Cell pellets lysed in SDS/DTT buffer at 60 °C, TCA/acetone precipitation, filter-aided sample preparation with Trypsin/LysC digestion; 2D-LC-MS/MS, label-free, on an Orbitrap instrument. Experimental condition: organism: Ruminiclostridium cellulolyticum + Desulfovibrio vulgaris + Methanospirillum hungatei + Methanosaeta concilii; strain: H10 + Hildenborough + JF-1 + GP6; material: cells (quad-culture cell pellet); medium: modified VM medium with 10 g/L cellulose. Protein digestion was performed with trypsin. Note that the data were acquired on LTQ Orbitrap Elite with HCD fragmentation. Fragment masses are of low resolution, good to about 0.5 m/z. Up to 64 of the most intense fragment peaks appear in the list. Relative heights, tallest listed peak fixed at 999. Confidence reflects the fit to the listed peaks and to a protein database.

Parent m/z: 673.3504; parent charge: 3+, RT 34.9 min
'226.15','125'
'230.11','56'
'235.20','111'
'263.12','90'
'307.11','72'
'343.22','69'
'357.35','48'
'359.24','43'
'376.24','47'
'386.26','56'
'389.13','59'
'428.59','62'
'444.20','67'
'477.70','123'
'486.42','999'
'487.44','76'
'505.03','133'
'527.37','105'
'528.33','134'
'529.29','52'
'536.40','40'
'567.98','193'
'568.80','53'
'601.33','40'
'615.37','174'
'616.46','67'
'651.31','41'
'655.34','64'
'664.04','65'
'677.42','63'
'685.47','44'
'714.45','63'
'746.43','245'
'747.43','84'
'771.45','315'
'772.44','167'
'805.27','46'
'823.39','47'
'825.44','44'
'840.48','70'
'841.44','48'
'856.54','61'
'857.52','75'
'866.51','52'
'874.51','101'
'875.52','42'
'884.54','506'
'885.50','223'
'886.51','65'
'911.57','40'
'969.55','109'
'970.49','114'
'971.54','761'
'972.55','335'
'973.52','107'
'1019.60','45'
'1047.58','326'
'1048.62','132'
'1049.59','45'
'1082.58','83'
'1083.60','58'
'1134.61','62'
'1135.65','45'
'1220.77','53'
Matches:
1. KAQGSELGIYPQMSPNGIK (0.99)
Mass error: -0.4 ppm
Explained intensity: 66%
Cleavages seen: 9 of 18
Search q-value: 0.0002
Protein: Iron-sulfur cluster carrier protein (Ccel_0628, B8I785)
Protein positions: 96-114
Organism: Ruminiclostridium cellulolyticum
Stretches of unproven order: K1-E6, P15-K19
Assigned peaks: 486.42 y9++, 971.54 y9, 884.54 b9, 972.55 y9 M+1, 1047.58 b10, 771.45 b8, 746.43 y7, 885.50 b9 M+1, 567.98 y10++, 615.37 y6, 772.44 b8 M+1, 528.33 y5, 1048.62 b10 M+1, 874.51 y8, 747.43 y7 M+1, 857.52 y8-NH3, 616.46 y6 M+1, 714.45 b7, 1134.61 y10, 386.26 b8++, 866.51 b9-H2O, 529.29 y5 M+1, 1135.65 y10 M+1, 875.52 y8 M+1, 601.33 b6